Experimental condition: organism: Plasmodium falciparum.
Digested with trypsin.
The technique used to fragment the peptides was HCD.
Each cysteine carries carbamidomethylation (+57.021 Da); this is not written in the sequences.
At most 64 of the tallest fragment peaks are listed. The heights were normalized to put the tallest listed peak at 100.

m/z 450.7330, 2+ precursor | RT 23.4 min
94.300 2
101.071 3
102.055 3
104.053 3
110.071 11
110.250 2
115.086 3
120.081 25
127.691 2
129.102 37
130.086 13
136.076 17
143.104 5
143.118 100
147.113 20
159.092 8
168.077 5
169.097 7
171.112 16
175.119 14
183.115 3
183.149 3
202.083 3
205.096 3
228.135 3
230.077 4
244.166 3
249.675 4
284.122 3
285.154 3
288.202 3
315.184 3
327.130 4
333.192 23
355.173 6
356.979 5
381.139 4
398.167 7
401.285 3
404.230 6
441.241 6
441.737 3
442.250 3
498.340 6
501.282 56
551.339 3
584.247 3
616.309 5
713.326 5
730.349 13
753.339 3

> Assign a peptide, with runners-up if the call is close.
GLNDPAWK (almost certain)

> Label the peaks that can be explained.
mz,ion
147.113,y1+ +K
333.192,y2+ +W
404.230,y3+ +A
501.282,y4+ +P
616.309,y5+ +D
730.349,y6+ +N
171.112,b2+ +GL
285.154,b3+ +N
129.102,y1-H2O+
130.086,y1-NH3+
315.184,y2-H2O+
713.326,y6-NH3+
143.118,a2+
169.097,internal-PA
202.083,internal-ND-CO
228.135,internal-LN
230.077,internal-ND
284.122,internal-DPA
327.130,internal-NDP
355.173,internal-PAW
398.167,internal-NDPA
159.092,W immonium

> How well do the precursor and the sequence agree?
The theoretical value, m/z 450.7323, yields a relative error of +1.5 ppm.

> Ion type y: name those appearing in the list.
y1, y2, y3, y4, y5 and y6.